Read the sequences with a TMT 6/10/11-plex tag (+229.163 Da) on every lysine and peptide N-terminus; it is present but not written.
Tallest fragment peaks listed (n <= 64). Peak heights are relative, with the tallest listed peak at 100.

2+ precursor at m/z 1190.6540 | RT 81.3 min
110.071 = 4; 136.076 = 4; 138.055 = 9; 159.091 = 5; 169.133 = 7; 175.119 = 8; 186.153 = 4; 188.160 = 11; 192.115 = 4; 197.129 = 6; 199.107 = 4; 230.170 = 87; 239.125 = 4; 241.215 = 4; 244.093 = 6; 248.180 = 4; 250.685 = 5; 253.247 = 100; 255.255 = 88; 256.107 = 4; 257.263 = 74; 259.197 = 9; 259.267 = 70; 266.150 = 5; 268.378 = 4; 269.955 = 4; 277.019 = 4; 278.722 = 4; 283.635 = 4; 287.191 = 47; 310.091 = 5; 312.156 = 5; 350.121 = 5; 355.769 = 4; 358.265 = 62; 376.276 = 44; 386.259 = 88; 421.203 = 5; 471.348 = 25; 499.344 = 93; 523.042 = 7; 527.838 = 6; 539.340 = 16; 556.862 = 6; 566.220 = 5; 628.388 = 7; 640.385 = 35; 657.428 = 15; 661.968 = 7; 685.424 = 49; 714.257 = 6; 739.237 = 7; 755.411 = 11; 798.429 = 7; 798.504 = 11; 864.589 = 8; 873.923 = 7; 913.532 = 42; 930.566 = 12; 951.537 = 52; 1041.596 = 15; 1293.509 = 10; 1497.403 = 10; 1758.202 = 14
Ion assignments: y1 (376.28), y2 (539.34), y3 (640.39), y4 (755.41), y6 (951.54), b1 (287.19), b2 (386.26), b3 (499.34), b4 (685.42), b5 (798.50), b6 (913.53), b7 (1041.60), a1 (259.20), a2 (358.27), a3 (471.35), a4 (657.43), int PV-28 (169.13), int PV (197.13), int DQ (244.09), int PVD (312.16), immonium Y (136.08), immonium W (159.09), tag ion (230.17)
Shortlist:
#1 GVIWLDQVSAMPVDTYK - 0.99
Modified residues: only the fixed ones; Calculated monoisotopic mass: 2379.2914 Da; Precursor error: +0.9 ppm; Explained intensity: 57%; Bond coverage: 12 of 16; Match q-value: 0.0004; Neutral mass: 2379.293 Da; Order taken from the database: V8-M11, P12-V13

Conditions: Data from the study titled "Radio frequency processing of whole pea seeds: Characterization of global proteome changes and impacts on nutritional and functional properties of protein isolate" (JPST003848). This one is from Lathyrus oleraceus subsp. oleraceus. The enzyme used for digestion was trypsin. The mass spectrometer used for acquisition was Q Exactive.